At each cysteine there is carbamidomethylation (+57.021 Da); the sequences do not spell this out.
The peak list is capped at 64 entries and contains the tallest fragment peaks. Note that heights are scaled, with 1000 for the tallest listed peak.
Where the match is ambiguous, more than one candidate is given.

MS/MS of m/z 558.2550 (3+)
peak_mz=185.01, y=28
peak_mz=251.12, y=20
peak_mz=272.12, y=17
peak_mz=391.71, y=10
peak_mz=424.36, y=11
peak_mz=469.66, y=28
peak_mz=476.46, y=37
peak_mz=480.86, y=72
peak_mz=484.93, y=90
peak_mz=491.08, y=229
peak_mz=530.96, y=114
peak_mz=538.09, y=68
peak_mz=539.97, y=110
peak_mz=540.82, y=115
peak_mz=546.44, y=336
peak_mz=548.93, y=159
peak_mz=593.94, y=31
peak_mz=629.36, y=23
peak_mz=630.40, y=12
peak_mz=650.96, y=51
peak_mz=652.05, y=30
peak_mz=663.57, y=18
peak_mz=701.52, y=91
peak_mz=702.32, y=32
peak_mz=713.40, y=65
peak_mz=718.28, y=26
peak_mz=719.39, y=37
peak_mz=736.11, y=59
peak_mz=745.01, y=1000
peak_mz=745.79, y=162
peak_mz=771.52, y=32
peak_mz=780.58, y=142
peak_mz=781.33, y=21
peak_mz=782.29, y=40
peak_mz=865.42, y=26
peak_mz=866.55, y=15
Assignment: LASTNDKGSM(+15.99)AM(+15.99)ESAK (prob. 0.90)
Mods: oxidation on M10 and oxidation on M12 | Molecular formula: C65H113N19O28S2 | Precursor mass error: -0.7 ppm | Matched intensity: 63% | Species: Homo sapiens | Stretches of unproven order: D6-A11, M12-K16
What each peak is:
y11++ 593.94
y12++ 650.96
y13++ 701.52
y14++ 745.01
y15++ 780.58
b2 185.01
b3 272.12
b11++ 546.44
y7-NH3 782.29
y14-H2O+++ 491.08
y15-H2O++ 771.52
b7-NH3 713.40
b14-H2O++ 719.39

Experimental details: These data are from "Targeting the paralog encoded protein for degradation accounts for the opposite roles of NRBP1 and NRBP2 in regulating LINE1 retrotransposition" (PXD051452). Origin (species): Homo sapiens. Experimental condition: strain: MCF-7; material: cells; extract: immunoprecipitate, in-gel trypsin digest. Proteolysis was carried out with trypsin. Fragment tolerance: 0.5 m/z.